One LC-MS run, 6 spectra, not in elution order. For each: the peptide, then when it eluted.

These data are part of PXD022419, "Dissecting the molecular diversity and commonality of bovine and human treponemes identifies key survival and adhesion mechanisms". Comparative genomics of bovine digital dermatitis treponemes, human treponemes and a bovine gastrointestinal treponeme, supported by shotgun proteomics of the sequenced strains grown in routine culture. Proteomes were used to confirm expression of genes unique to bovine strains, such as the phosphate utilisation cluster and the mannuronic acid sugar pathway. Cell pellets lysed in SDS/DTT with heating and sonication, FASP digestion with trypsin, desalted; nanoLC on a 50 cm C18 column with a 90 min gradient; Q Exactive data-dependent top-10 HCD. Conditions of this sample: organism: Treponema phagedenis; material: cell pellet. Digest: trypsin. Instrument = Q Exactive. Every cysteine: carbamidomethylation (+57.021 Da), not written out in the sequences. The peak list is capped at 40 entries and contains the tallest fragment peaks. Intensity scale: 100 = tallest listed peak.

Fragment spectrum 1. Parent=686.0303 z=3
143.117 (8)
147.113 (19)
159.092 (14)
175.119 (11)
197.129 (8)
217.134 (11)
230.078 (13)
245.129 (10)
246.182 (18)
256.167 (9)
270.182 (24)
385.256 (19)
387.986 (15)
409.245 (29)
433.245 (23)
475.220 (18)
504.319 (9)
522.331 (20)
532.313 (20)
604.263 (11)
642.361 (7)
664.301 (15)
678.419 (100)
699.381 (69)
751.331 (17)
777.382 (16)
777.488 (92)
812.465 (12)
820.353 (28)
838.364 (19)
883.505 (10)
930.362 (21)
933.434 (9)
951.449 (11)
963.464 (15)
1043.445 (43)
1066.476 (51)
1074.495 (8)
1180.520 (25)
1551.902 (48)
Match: FPVYDESIDNVVGVLYVK (secure)
Fragment annotation:
mz,ion
678.419,y_6
777.488,y_7
1066.476,b_9
409.245,y_3
820.353,b_7-18
1180.520,b_10
270.182,int GVL
433.245,int GVLY
522.331,y_4
838.364,b_7
147.113,y_1
475.220,int PVYD
246.182,y_2
751.331,b_6
230.078,int DN
951.449,b_8
217.134,a_2
604.263,int PVYDE
245.129,b_2
504.319,y_4-18
256.167,int VVG
933.434,b_8-18
197.129,int PV
RT (min): 76.0

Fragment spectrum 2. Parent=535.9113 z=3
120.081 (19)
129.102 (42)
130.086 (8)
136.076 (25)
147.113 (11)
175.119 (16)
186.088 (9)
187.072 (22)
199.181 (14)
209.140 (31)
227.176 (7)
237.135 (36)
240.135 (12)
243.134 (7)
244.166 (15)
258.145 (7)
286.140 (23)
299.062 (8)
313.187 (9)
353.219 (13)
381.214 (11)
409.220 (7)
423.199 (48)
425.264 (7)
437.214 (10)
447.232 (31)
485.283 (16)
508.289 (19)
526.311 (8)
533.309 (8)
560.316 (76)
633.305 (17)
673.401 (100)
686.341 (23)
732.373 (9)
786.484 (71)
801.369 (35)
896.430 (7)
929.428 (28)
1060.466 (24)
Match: GVLEM[+15.9949]MQDCTHIR (probable) or GVLEMM[+15.9949]QDCTHIR (outside chance)
Same sequence; the site is what is uncertain.
Fragment annotation, assuming the first:
mz,ion
129.102,a_2
801.369,y_6
929.428,y_7
1060.466,y_8
686.341,y_5
175.119,y_1
381.214,b_4-18
526.311,y_4
425.264,y_3
Probably mixed in: EGVILINTGR/2 at m/z 536.31, with b_2 187.072, b_3 286.140, y_4 447.232, y_5 560.316, y_6 673.401, y_7 786.484
RT (min): 44.7

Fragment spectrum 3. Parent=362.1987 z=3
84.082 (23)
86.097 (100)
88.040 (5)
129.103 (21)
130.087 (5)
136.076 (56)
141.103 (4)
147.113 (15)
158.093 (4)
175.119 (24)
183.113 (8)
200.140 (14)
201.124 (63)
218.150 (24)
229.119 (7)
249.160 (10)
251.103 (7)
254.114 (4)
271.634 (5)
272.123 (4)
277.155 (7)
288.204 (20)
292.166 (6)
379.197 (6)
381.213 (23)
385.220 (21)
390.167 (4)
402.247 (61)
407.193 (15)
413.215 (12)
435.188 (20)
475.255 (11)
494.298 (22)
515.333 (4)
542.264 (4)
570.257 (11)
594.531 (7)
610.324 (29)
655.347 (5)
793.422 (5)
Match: YKDYINIR (secure)
Fragment annotation:
mz,ion
86.097,Imm-L/I
402.247,y_3
136.076,Imm-Y
175.119,y_1
84.082,Imm-K-17
385.220,y_3-17
288.204,y_2
407.193,b_3
570.257,b_4
249.160,int YI-28
277.155,int YI
292.166,b_2
379.197,a_3
793.422,y_6
88.040,Imm-D
158.093,y_1-17
542.264,a_4
515.333,y_4
390.167,b_3-17
RT (min): 34.2

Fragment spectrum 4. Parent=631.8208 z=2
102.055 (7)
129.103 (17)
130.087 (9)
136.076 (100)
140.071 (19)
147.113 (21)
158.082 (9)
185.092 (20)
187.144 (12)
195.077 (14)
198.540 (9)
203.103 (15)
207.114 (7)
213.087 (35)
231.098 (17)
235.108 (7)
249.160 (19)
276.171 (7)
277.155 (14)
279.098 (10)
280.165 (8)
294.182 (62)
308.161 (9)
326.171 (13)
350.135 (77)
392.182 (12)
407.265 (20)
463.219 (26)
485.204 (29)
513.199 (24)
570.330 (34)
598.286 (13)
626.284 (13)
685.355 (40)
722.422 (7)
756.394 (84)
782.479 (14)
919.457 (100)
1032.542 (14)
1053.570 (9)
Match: ETIYADYIFK (secure)
Fragment annotation:
mz,ion
919.457,y_7
136.076,Imm-Y
756.394,y_6
350.135,int YAD
294.182,y_2
685.355,y_5
213.087,b_2-18
570.330,y_4
463.219,int IYAD
513.199,int YADY
147.113,y_1
407.265,y_3
231.098,b_2
129.103,y_1-18
203.103,a_2
277.155,y_2-17
1032.542,y_8
326.171,b_3-18
392.182,int DYI
279.098,int DY
130.087,y_1-17
235.108,int YA
276.171,y_2-18
207.114,int YA-28
102.055,a_1
RT (min): 59.9

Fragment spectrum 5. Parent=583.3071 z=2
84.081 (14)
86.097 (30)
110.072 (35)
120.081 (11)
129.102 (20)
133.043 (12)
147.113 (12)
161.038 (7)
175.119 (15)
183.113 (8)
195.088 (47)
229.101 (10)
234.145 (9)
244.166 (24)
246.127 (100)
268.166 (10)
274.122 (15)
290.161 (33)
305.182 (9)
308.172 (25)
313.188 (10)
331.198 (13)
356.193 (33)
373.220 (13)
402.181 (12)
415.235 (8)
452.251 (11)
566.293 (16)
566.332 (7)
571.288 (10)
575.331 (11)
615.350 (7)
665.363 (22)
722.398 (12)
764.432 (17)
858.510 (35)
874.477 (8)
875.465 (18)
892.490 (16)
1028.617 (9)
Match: CIQVVNFASK (secure)
Fragment annotation:
mz,ion
246.127,a_2
86.097,Imm-L/I
665.363,y_6
129.102,y_1-18
875.465,y_8-17
764.432,y_7
892.490,y_8
566.293,y_5
274.122,b_2
84.081,Imm-K-17
133.043,a_1
402.181,b_3
147.113,y_1
120.081,Imm-F
452.251,y_4
313.188,int VVN
234.145,y_2
305.182,y_3
874.477,y_8-18
Probably mixed in: HGIPAVFLSPK/2 at m/z 583.34, with b_2 195.088, y_2 244.166, b_3 308.172, y_3 331.198, b_6 575.331, b_7 722.398, y_8 858.510, y_10 1028.617
RT (min): 44.2

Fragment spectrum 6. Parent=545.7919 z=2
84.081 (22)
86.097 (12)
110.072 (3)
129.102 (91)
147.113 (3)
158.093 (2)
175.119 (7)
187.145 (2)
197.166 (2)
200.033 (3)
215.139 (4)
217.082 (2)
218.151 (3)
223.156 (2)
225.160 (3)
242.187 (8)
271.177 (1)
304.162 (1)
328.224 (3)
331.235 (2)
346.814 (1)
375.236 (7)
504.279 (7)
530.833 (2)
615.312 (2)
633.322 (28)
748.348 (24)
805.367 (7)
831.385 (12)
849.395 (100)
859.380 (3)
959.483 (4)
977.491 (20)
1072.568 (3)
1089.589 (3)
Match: LKTDEESLR (secure)
Fragment annotation:
mz,ion
849.395,y_7
633.322,y_5
748.348,y_6
84.081,Imm-K-17
977.491,y_8
86.097,Imm-L/I
831.385,y_7-18
242.187,b_2
175.119,y_1
375.236,y_3
504.279,y_4
959.483,y_8-18
225.160,b_2-17
158.093,y_1-17
615.312,y_5-18
217.082,int TD
271.177,y_2-17
RT (min): 21.5